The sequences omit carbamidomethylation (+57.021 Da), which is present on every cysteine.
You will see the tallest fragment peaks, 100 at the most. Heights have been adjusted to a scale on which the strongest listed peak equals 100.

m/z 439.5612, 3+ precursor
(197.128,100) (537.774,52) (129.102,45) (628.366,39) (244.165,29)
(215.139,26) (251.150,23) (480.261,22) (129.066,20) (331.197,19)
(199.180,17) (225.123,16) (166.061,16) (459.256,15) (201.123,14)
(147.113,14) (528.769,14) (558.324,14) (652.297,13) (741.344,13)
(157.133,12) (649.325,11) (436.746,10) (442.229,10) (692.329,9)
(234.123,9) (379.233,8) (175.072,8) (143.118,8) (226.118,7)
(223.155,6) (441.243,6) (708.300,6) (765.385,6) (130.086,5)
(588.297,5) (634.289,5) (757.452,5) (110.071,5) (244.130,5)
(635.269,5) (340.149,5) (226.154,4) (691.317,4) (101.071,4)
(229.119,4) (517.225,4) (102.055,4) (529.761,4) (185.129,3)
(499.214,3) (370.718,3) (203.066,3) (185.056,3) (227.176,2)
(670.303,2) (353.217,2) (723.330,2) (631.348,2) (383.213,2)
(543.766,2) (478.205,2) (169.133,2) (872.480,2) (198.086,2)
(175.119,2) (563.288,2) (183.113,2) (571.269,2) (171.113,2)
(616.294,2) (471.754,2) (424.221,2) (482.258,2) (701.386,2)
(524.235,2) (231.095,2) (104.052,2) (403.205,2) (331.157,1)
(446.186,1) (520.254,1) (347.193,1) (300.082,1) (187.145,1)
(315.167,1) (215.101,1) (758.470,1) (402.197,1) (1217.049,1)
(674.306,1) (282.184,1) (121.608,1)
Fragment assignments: 147.113 [y1], 244.165 [y2], 331.197 [y3], 459.256 [y4], 558.324 [y5], 757.452 [y7], 379.233 [y7++], 872.480 [y8], 436.746 [y8++], 480.261 [y9++], 537.774 [y10++], 129.102 [y1-H2O], 130.086 [y1-NH3], 226.154 [y2-H2O], 441.243 [y4-H2O], 442.229 [y4-NH3], 370.718 [y7-NH3++], 528.769 [y10-H2O++], 225.123 [b2-H2O], 340.149 [b3-H2O], 670.303 [b6-H2O], 741.344 [b7-H2O], 102.055 [a1], 215.139 [a2], 315.167 [DKA internal], 402.197 [SDKA internal], 446.186 [DSDK internal], 101.071 [Imm-Q]
Peptide: EIDSDKAVQSPK [high]
Explained intensity: 44%
Backbone bonds with an ion: 9 of 11
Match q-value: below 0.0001
Organism: Nasonia vitripennis
Residues whose order the peaks leave open: E1-I2, K6-A7

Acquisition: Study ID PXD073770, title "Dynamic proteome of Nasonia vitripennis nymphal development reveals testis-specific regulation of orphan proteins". The sample comes from Nasonia vitripennis. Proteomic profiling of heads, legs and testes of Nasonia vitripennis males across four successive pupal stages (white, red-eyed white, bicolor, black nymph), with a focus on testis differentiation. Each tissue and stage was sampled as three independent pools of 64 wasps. The protein sample was treated with trypsin for digestion. The instrument was Q Exactive HF.